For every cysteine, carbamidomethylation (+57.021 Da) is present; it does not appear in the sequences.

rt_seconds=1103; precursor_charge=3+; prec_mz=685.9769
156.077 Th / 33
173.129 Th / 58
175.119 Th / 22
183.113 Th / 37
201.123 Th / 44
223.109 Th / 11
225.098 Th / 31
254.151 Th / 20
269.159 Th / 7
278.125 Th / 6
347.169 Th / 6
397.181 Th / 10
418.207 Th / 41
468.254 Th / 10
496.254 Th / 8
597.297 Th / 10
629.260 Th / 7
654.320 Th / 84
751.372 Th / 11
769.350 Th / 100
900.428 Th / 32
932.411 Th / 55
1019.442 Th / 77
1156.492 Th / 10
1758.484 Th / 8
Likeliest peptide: VTASHTTAMHSYN(+0.98)GAYTSR (prob. 99%)
Modified residues: deamidation on N13; Theoretical neutral mass: 2054.9116 Da; Error: -1.3 ppm; Bond coverage: 9 of 18; Measured neutral mass: 2054.909 Da
Fragment annotation: 175.119 is y1; 654.320 is y6; 769.350 is y7; 932.411 is y8; 1019.442 is y9; 1156.492 is y10; 201.123 is b2; 496.254 is b5; 597.297 is b6; 900.428 is b9; 183.113 is b2-H2O; 254.151 is b3-H2O; 751.372 is b8-H2O; 173.129 is a2; 468.254 is a5; 225.098 is internal SH; 397.181 is internal TASH

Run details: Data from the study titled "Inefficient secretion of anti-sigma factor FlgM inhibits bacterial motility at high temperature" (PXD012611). Material from Escherichia coli was analysed. Conditions of this sample: run type: fraction series; material: cells; pool: peptides of all growth temperatures (37°C and 42°C); extract: high pH reversed-phase peptide fraction. The peptides result from digestion with trypsin. Data acquired on Q Exactive.